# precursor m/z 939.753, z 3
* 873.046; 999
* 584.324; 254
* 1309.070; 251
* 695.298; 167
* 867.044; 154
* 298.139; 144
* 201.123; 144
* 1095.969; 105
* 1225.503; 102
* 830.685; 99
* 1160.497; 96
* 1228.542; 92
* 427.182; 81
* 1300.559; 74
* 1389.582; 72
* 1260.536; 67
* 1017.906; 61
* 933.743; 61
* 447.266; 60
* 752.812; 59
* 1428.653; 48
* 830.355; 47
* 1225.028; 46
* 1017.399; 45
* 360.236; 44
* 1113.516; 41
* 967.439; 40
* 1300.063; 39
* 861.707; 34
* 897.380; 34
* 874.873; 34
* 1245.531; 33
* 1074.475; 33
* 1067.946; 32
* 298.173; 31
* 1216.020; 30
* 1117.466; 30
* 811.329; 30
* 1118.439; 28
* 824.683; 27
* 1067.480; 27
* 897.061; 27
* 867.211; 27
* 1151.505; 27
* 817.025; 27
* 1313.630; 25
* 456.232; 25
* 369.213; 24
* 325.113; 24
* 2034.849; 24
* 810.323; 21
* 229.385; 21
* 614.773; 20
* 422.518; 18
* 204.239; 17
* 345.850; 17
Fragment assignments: no assignments
ID: not identified
Precursor neutral mass: 2816.237 Da

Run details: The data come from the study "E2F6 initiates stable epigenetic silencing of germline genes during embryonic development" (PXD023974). Sampled organism(s): Mus musculus. Sample conditions: strain: E14TG2a embryonic stem cells; material: nuclear extract; genotype: control (no tagged E2F6); treatment: anti-HA immunoprecipitation. MS used: Q Exactive Plus.